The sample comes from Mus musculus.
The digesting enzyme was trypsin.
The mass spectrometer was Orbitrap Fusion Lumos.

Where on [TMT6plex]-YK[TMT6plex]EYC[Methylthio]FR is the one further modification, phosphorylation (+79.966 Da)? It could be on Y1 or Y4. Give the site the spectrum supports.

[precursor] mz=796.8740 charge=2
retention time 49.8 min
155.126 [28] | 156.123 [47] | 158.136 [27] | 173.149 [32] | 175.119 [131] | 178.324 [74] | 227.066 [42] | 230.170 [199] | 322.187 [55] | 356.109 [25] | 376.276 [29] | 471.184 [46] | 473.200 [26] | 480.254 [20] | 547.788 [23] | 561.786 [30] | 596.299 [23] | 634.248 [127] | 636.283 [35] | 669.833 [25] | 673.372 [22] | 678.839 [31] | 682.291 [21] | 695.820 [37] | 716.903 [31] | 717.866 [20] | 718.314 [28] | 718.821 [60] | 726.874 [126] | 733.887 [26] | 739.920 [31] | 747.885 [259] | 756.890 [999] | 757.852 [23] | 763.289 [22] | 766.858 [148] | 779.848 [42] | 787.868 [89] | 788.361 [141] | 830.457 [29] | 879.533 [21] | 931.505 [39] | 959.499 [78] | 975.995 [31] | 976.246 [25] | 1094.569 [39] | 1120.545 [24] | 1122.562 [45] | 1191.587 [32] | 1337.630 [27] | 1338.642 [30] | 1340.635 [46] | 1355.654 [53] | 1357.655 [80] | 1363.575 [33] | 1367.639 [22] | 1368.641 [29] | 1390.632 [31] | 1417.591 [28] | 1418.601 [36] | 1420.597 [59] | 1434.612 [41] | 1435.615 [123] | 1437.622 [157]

Y1 is the site: [TMT6plex]-Y[Phospho]K[TMT6plex]EYC[Methylthio]FR. A modification at Y1 accounts for y4 at 634.248, b2 at 830.457 and b3 at 959.499, whereas one at Y4 does not.

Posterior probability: 0.99
Fragment ions:
y1: 175.119
whole tag: 230.170
y2: 322.187
y3: 471.184
b1: 473.200
b4 2+: 561.786
y4: 634.248
b5 2+: 636.283
precursor-H3PO4 2+: 747.885
y5: 763.289
precursor-H2O 2+: 787.868
precursor-NH3 2+: 788.361
b2: 830.457
a3: 931.505
b3: 959.499
a4: 1094.569
y6: 1120.545
b4: 1122.562